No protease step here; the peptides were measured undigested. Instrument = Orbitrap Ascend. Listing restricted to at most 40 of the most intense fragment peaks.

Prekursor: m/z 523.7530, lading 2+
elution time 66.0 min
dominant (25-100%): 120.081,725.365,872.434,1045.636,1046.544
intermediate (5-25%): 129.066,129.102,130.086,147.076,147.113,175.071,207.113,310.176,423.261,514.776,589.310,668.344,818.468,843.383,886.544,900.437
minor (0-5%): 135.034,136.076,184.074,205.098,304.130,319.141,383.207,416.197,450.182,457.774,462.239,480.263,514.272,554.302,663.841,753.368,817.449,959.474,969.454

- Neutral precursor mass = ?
  The m/z less the proton mass (1.00728), all multiplied by 2, is 1045.491 Da.

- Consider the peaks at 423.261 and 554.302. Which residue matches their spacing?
  The residue mass of methionine (M) is 131.040, which matches the gap of 131.041.

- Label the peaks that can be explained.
  * 147.113 = y1 +K
* 310.176 = y2 +Y
* 423.261 = y3 +I
* 554.302 = y4 +M
* 668.344 = y5 +N
* 725.365 = y6 +G
* 872.434 = y7 +F
* 959.474 = y8 +S
* 175.071 = b2 +SS
* 129.102 = y1-H2O
* 130.086 = y1-NH3
* 304.130 = b3-H2O
* 147.076 = a2
* 205.098 = int FG
* 319.141 = int FGN
* 416.197 = int GNMI
* 450.182 = int FGNM
* 120.081 = imm(F)
* 136.076 = imm(Y)

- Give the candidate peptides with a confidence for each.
  SSFGNMIYK
Posterior probability: 99%
Other candidates: -

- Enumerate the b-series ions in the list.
  b2.

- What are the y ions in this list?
  y1, y2, y3, y4, y5, y6, y7 and y8.

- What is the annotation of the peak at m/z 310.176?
  You are looking at y2 at m/z 310.176, which corresponds to the last 2 residues (YK), charge 1+.